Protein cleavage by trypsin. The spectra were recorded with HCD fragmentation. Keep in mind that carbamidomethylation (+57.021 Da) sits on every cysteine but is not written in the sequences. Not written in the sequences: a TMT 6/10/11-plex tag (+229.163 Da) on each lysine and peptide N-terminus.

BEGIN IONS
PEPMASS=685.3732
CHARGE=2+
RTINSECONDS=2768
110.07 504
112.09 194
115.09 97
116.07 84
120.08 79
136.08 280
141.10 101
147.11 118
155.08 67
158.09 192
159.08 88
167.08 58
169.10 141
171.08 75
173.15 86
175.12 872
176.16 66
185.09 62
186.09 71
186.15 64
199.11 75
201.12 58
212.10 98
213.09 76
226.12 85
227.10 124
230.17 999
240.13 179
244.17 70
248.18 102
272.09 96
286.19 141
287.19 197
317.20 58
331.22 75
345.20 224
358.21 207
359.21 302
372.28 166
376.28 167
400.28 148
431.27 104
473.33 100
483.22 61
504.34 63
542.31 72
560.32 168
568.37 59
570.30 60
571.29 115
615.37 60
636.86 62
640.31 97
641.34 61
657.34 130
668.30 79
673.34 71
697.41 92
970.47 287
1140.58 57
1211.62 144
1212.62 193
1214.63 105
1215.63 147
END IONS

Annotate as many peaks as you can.
175.12 = y1 | 673.34 = y6 | 970.47 = y9 | 287.19 = b1 | 400.28 = b2 | 568.37 = b4 | 697.41 = b5 | 158.09 = y1-NH3 | 372.28 = a2 | 483.22 = int. PAENA | 112.09 = immonium R-NH3 | 230.17 = cleaved tag

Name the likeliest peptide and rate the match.
GLPAENAANQR, probability 0.99

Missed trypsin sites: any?
None present.